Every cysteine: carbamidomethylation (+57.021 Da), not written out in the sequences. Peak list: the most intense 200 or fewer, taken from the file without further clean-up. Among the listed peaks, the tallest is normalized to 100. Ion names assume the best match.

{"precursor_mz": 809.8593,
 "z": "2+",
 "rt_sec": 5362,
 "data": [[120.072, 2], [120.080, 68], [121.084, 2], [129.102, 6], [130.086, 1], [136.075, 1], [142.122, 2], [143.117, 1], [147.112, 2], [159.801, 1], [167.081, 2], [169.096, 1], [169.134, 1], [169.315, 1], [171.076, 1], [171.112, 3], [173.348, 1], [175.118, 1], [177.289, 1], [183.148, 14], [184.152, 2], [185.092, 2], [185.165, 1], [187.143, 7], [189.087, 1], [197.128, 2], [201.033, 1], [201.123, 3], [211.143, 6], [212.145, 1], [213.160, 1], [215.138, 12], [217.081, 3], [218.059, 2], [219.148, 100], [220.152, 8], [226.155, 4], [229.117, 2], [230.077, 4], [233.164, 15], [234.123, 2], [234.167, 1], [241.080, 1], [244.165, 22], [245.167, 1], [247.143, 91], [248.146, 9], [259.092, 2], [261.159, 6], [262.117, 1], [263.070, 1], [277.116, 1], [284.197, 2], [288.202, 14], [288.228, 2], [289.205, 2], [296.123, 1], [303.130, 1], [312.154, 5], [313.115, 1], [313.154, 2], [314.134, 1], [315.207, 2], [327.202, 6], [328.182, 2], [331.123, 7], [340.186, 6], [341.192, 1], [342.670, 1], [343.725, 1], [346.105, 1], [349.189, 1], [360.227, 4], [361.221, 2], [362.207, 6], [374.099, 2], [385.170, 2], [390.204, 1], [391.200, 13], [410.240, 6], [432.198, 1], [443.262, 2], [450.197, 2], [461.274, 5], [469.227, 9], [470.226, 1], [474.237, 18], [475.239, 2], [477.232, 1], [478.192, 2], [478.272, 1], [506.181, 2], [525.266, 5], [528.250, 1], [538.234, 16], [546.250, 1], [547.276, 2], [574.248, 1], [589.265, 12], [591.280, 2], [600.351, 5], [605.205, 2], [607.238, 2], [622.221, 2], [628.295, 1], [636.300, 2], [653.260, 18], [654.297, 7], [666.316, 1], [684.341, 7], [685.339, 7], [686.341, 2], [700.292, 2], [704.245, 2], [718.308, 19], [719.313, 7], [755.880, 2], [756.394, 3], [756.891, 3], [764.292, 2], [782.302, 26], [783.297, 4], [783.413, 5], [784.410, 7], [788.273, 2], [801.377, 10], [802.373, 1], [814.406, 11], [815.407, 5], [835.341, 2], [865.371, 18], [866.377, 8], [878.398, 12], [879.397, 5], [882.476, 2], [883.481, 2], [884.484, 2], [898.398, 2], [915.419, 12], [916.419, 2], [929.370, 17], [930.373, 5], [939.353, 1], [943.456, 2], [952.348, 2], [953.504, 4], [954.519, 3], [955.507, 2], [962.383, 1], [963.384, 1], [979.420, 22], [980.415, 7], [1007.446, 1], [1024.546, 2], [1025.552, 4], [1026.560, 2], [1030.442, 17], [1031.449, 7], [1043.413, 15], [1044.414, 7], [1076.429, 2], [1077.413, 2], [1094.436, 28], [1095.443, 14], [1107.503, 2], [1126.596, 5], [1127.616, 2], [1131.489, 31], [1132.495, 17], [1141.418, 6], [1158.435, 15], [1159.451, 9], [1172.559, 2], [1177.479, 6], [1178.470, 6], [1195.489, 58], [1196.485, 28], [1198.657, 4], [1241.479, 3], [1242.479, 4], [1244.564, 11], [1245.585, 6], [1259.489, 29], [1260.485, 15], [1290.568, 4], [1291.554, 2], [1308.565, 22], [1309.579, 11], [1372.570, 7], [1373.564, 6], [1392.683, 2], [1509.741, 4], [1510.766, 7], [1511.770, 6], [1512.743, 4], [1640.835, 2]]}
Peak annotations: 147.112 y1; 244.165 y2; 391.200 y3; 538.234 y4; 653.260 y5; 782.302 y6; 929.370 y7; 1043.413 y8; 1158.435 y9; 1259.489 y10; 1372.570 y11; 247.143 b2; 360.227 b3; 461.274 b4; 129.102 y1-H2O; 130.086 y1-NH3; 226.155 y2-H2O; 327.202 y3-CH4SO; 474.237 y4-CH4SO; 589.265 y5-CH4SO; 718.308 y6-CH4SO; 764.292 y6-H2O; 865.371 y7-CH4SO; 979.420 y8-CH4SO; 1094.436 y9-CH4SO; 1141.418 y9-NH3; 1195.489 y10-CH4SO; 1241.479 y10-H2O; 1308.565 y11-CH4SO; 443.262 b4-H2O; 219.148 a2; 187.143 int. IT-CO; 189.087 int. TD-CO; 197.128 int. IT-H2O; 215.138 int. IT; 217.081 int. TD; 230.077 int. DN; 233.164 int. FI-CO; 234.123 int. NF-CO; 261.159 int. FI; 262.117 int. NF; 263.070 int. DM[+15.9949]; 277.116 int. FE; 313.115 int. TDN-H2O; 331.123 int. TDN; 362.207 int. FIT; 477.232 int. FITD; 478.192 int. TDNF; 120.080 immonium F; 121.084 immonium F+i; 220.152 a2+i; 234.167 int. FI-CO+i; 245.167 y2+i; 248.146 b2+i; 475.239 y4-CH4SO+i; 719.313 y6-CH4SO+i; 866.377 y7-CH4SO+i; 930.373 y7+i; 980.415 y8-CH4SO+i; 1044.414 y8+i; 1095.443 y9-CH4SO+i; 1196.485 y10-CH4SO+i; 1242.479 y10-H2O+i; 1260.485 y10+i; 1309.579 y11-CH4SO+i; 1373.564 y11+i
Best match: VFITDNFEDM[+15.9949]M[+15.9949]PK
Est. probability: 99%
PTMs: oxidation on M10 and oxidation on M11 | Formula: C71H107N15O24S2 | Matched intensity: 65% | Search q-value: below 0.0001 | Source protein: HSP90B (MEDL_30224, A0A8S3SEB5) | Position in protein: 80-92 | Residues the ladder does not order: V1-F2
Apparently also in the isolation window: GCPIEEVEPSEATAAVVHGSDLR (3+, m/z 808.39): 175.118 y1; 218.059 b2; 288.202 y2; 684.341 y6; 783.413 y7; 882.476 y8; 1024.546 y10

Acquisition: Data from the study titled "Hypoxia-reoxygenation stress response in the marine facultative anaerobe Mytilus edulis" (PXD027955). Sample source (organism): Mytilus edulis. The proteins had been digested by trypsin. Analysis was carried out on Q Exactive.